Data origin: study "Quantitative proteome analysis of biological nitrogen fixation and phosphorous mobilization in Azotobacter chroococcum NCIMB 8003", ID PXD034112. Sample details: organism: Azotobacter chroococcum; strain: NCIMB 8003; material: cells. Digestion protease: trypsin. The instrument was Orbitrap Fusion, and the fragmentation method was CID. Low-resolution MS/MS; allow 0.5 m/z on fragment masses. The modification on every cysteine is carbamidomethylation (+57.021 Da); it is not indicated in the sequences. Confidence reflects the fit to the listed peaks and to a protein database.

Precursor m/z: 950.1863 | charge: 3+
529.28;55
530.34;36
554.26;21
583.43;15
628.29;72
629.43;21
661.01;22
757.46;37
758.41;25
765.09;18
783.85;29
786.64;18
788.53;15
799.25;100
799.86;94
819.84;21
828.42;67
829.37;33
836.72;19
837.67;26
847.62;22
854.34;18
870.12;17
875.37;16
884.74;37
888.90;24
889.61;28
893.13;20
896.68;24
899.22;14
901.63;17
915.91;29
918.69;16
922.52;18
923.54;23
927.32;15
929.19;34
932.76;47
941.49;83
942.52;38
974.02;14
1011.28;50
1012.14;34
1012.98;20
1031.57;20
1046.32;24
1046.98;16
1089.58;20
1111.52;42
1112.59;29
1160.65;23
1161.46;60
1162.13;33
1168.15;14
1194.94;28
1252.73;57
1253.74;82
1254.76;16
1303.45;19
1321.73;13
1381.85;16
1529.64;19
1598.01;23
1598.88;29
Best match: VIAGGRPHALGGSFFEPTILAEVPADAR
Estimated probability: 90%
Chemical formula: C129H202N36O37; Monoisotopic mass: 2847.5032 Da; Intensity explained: 43%; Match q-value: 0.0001; Order not shown by the fragments: V1-R6, P7-H8, A9-F14, T18-I19, P24-R28
Ion assignments:
m/z 529.28: y5
m/z 554.26: b6
m/z 628.29: y6
m/z 629.43: y6 13C
m/z 661.01: b14^2
m/z 757.46: y7
m/z 765.09: y14^2
m/z 788.53: b8
m/z 799.25: b16^2
m/z 828.42: y8
m/z 829.37: y8 13C
m/z 847.62: b17^2
m/z 901.63: y17-18^2
m/z 923.54: y9-18
m/z 941.49: y9
m/z 942.52: y9 13C
m/z 1011.28: b20^2
m/z 1046.98: b21^2
m/z 1111.52: b22^2
m/z 1160.65: b23^2
m/z 1252.73: y12
m/z 1381.85: y13